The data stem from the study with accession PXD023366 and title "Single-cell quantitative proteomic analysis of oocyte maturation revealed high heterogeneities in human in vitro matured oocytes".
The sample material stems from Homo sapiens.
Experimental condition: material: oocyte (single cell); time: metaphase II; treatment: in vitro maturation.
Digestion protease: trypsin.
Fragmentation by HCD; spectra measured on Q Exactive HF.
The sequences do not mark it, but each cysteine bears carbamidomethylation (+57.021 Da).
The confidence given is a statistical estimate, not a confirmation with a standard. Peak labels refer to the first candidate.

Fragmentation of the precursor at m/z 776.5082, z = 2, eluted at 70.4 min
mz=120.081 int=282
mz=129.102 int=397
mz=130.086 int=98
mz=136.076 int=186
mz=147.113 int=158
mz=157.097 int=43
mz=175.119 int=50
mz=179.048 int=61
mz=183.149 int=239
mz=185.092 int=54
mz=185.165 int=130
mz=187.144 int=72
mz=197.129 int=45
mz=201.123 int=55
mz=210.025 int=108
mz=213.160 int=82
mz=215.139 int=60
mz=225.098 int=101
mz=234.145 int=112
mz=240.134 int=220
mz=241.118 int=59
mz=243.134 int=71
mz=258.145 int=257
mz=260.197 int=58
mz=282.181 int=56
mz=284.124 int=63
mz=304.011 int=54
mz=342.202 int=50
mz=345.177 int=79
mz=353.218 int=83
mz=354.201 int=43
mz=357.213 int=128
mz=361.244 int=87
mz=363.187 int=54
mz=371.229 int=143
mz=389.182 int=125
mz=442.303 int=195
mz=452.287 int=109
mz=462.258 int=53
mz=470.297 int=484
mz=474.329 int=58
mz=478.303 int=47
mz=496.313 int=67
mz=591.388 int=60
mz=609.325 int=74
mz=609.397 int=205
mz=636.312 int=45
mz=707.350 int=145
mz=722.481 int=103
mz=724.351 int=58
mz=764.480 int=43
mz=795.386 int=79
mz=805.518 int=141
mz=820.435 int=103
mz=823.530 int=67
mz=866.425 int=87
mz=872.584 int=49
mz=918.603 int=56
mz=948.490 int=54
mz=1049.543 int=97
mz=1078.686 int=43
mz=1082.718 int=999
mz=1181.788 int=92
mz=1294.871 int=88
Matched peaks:
* 129.102 = y1-H2O
* 130.086 = y1-NH3
* 147.113 = y1
* 185.165 = int. LV-CO
* 187.144 = int. TL-CO
* 197.129 = int. VP
* 213.160 = int. LV
* 215.139 = int. TL
* 240.134 = b2-H2O
* 241.118 = b2-NH3
* 243.134 = int. EL
* 258.145 = b2
* 260.197 = y2
* 282.181 = int. PLA
* 342.202 = int. ELV
* 353.218 = b3-H2O
* 354.201 = b3-NH3
* 361.244 = y3
* 371.229 = b3
* 442.303 = a4
* 452.287 = b4-H2O
* 470.297 = b4
* 474.329 = y4
* 496.313 = int. PLATL
* 609.397 = int. PLATLL
* 872.584 = y8
* 1078.686 = b10
* 1082.718 = y10
* 1181.788 = y11
* 1294.871 = y12
Best match: KELVPLATLLITIK
Conf.: 99%
Modified residues: none
Calculated mass: 1551.0011 Da
Error: +0.5 ppm
Bonds covered: 8 of 13
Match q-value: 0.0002
Source protein: NACHT, LRR and PYD domains-containing protein 13 (NLRP13, Q86W25)
Species: Homo sapiens
Neutral mass: 1551.002 Da
Order not fixed by the main ion series: K1-E2, P5-L6, A7-L10